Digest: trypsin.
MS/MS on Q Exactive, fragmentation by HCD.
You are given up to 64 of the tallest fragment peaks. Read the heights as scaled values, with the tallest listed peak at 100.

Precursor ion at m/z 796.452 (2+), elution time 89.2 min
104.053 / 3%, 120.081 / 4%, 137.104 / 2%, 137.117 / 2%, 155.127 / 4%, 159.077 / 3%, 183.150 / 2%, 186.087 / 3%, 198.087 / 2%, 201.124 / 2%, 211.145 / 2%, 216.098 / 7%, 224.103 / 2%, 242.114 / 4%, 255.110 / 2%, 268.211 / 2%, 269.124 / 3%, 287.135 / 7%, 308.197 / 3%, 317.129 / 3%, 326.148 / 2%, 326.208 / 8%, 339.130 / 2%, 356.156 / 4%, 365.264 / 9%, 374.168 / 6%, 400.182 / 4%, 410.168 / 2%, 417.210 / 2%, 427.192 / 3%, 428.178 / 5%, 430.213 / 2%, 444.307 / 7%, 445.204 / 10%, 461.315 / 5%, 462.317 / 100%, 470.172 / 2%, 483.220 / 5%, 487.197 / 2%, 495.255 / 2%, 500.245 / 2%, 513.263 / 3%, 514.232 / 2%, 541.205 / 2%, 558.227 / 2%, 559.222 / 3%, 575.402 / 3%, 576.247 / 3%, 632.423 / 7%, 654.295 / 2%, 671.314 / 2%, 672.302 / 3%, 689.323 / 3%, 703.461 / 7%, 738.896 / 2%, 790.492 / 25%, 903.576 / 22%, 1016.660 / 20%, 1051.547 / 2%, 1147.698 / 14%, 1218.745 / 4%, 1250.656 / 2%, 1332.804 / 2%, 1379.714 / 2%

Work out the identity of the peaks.
155.127  y1
268.211  y2
365.264  y3
462.317  y4
575.402  y5
632.423  y6
703.461  y7
790.492  y8
903.576  y9
1016.660  y10
1147.698  y11
1218.745  y12
159.077  b2
374.168  b4
445.204  b5
576.247  b6
689.323  b7
137.117  y1-H2O
444.307  y4-H2O
242.114  b3-H2O
356.156  b4-H2O
427.192  b5-H2O
428.178  b5-NH3
559.222  b6-NH3
671.314  b7-H2O
672.302  b7-NH3
417.210  a5
183.150  LP-CO internal
186.087  NA internal
198.087  TN-H2O internal
201.124  IS internal
211.145  LP internal
216.098  TN internal
269.124  TNA-H2O internal
287.135  TNA internal
308.197  LPP internal
317.129  NAM internal
430.213  NAML internal
104.053  imm M

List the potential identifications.
ASTNAMLISAGLPPLK[Label:13C(6)15N(2)]
Match confidence: 99%

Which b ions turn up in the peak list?
b2, b4, b5, b6 and b7.

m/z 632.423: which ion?
The ion observed at m/z 632.423 is y6. It represents the last 6 residues (GLPPLK), charge 1+.

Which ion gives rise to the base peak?
What appears at m/z 462.317 is y4, namely the last 4 residues (PPLK), charge 1+.

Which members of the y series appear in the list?
y1, y2, y3, y4, y5, y6, y7, y8, y9, y10, y11 and y12.